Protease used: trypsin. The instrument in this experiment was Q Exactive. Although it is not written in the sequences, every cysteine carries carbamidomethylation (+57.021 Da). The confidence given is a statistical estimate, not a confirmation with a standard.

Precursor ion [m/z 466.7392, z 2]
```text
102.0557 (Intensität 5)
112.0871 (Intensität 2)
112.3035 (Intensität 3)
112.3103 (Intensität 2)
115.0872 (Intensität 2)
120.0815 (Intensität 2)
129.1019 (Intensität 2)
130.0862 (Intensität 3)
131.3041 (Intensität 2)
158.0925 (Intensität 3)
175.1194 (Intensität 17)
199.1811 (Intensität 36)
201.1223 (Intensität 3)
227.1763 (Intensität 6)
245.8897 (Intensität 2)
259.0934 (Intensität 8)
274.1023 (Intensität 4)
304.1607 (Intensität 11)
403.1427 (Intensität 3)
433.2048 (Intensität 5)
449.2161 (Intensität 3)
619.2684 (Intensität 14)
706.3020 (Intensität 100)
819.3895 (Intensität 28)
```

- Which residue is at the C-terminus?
  Arginine, symbol R.

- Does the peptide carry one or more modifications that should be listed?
  No, none to report.

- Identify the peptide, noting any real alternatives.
  ILSGEEER
Conf.: confident

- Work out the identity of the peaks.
  - imm. E, 102.0557
- imm. R-NH3, 112.0871
- y1-NH3, 158.0925
- y1, 175.1194
- a2, 199.1811
- int LS, 201.1223
- b2, 227.1763
- int EE, 259.0934
- int SGE, 274.1023
- y2, 304.1607
- y3, 433.2048
- y5, 619.2684
- y6, 706.3020
- y7, 819.3895

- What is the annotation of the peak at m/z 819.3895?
  You are looking at y7 at m/z 819.3895, which corresponds to the last 7 residues (LSGEEER), charge 1+.

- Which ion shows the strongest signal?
  It is y6 at m/z 706.3020: the last 6 residues (SGEEER), charge 1+.

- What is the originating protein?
  Ribonuclease Y (rny, S6A3K1, Treponema pedis), residues 121 to 128.